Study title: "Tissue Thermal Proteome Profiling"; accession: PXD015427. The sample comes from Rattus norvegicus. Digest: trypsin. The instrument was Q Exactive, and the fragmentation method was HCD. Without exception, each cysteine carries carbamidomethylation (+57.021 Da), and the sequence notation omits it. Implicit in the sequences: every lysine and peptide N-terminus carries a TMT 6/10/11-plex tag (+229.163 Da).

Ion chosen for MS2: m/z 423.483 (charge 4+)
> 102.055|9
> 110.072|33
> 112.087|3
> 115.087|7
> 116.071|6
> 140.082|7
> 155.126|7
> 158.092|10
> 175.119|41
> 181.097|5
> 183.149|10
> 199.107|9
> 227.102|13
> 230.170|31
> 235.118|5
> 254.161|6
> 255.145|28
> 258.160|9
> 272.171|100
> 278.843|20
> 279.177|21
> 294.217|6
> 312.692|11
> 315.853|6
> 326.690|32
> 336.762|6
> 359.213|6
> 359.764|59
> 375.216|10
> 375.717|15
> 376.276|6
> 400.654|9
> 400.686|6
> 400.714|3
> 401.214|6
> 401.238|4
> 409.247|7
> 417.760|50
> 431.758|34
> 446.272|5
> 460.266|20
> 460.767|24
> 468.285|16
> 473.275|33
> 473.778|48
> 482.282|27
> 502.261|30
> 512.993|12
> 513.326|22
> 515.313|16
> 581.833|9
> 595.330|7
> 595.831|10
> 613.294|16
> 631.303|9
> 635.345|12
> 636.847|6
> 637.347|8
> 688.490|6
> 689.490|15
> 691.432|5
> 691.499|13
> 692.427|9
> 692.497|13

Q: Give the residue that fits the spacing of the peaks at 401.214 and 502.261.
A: Gap 101.047: threonine (T), residue mass 101.048.

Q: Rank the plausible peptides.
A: ERHPLTPETEPR 0.99

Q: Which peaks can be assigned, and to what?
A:
E immonium: 102.055
H immonium: 110.072
R-17 immonium: 112.087
y1-17: 158.092
y1: 175.119
int. TP-18: 181.097
int. TP: 199.107
int. PE: 227.102
whole tag: 230.170
int. HP: 235.118
y2-18: 254.161
y2-17: 255.145
b2(2+): 258.160
y2: 272.171
b3(2+): 326.690
b1: 359.213
b4(2+): 375.216
y3: 401.214
int. PLTP: 409.247
b5(2+): 431.758
b6-18(2+): 473.275
b6(2+): 482.282
y4: 502.261
b2: 515.313
b8(2+): 595.330
y5-18: 613.294
y5: 631.303
b3-17: 635.345
b9-18(2+): 636.847
b9-18(2+) M+1: 637.347

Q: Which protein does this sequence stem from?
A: Steryl-sulfatase (Sts, P15589), residues 510 to 521.

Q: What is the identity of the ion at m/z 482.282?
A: Peak at m/z 482.282, assigned b6(2+): the first 6 residues (ERHPLT), charge 2+.

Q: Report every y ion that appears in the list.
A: y1, y2, y3, y4 and y5.

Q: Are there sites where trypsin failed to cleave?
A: Yes, 1: after R2.